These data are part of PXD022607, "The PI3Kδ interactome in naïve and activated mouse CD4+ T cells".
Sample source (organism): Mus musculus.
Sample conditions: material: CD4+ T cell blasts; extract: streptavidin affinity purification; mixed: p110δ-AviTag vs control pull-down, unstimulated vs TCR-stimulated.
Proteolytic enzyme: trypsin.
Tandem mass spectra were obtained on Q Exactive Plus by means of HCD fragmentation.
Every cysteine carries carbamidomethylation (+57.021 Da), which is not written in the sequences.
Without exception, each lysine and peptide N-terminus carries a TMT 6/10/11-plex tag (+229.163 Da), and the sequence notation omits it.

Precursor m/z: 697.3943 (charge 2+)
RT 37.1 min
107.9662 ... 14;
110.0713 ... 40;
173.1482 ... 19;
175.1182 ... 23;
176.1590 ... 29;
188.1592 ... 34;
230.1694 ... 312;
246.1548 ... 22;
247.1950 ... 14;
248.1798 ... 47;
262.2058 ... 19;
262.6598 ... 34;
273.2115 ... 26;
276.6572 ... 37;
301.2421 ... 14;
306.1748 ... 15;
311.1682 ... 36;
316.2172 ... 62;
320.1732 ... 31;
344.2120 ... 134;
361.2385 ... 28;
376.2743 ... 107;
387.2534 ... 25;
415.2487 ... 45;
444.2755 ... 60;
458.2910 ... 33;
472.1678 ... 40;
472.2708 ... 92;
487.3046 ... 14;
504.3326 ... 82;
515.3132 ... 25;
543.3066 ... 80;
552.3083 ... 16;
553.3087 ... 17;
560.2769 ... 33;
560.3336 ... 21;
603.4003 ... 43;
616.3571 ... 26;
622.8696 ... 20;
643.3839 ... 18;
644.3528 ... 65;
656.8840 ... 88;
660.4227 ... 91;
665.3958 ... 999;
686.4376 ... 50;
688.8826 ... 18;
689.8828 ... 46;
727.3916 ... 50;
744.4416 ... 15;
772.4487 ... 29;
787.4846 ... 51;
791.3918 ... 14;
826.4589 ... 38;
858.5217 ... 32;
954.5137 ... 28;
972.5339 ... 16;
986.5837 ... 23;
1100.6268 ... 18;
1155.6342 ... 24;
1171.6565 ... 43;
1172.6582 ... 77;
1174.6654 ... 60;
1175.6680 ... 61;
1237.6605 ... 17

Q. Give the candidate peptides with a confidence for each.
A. NQATM[Oxidation]VQK
Certainty: secure
Other candidates: none

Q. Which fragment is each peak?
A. 665.3958 (p-CH4SO++); 230.1694 (intact tag); 344.2120 (b1+); 376.2743 (y1+); 472.2708 (b2+); 504.3326 (y2+); 543.3066 (b3+); 644.3528 (b4+); 316.2172 (a1+); 444.2755 (a2+); 787.4846 (y5-CH4SO+); 686.4376 (y4-CH4SO+); 727.3916 (b5-CH4SO+); 603.4003 (y3+); 826.4589 (b6-CH4SO+); 858.5217 (y6-CH4SO+); 954.5137 (b7-CH4SO+); 616.3571 (a4+); 515.3132 (a3+); 986.5837 (y7-CH4SO+); 688.8826 (p-NH3++); 487.3046 (y2-NH3+); 791.3918 (b5+)

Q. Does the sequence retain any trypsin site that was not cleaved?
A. It has none.